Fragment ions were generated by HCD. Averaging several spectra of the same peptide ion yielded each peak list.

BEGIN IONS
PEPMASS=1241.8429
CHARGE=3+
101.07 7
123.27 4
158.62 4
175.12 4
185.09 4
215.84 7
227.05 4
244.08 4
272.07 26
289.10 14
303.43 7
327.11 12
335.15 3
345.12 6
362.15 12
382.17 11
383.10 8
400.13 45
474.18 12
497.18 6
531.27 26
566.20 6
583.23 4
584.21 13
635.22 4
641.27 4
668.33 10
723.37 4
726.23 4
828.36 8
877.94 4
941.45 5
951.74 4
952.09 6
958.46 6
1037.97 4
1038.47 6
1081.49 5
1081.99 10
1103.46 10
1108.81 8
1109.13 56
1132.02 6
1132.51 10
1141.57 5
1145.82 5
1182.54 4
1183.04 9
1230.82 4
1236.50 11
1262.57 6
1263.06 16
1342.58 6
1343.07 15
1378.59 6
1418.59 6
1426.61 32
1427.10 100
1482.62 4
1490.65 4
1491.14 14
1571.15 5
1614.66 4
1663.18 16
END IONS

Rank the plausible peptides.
{"C(pyrocam)QQPSC(cam)QPAC(cam)C(cam)TTSC(cam)C(cam)RPSSSVSLLC(cam)HPVC(cam)R": "99%"}

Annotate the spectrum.
175.12 -> y(1); 335.15 -> y(2); 531.27 -> y(4); 668.33 -> y(5); 828.36 -> y(6); 941.45 -> y(7); 1141.57 -> y(9); 877.94 -> y(15)++; 1037.97 -> y(17)++; 1081.49 -> y(18)++; 1132.02 -> y(19)++; 1182.54 -> y(20)++; 1262.57 -> y(21)++; 1342.58 -> y(22)++; 1426.61 -> y(24)++; 1490.65 -> y(25)++; 1108.81 -> y(28)+++; 272.07 -> b(2); 400.13 -> b(3); 497.18 -> b(4); 584.21 -> b(5); 383.10 -> b(3)-NH3; 566.20 -> b(5)-H2O; 726.23 -> b(6)-H2O; 244.08 -> a(2); 327.11 -> int(PSC(cam)-H2O); 345.12 -> int(PSC(cam)); 641.27 -> int(PSC(cam)QPA); 101.07 -> Q immonium; 1038.47 -> y(17)++ isotope; 1081.99 -> y(18)++ isotope; 1132.51 -> y(19)++ isotope; 1183.04 -> y(20)++ isotope; 1263.06 -> y(21)++ isotope; 1343.07 -> y(22)++ isotope; 1427.10 -> y(24)++ isotope; 1491.14 -> y(25)++ isotope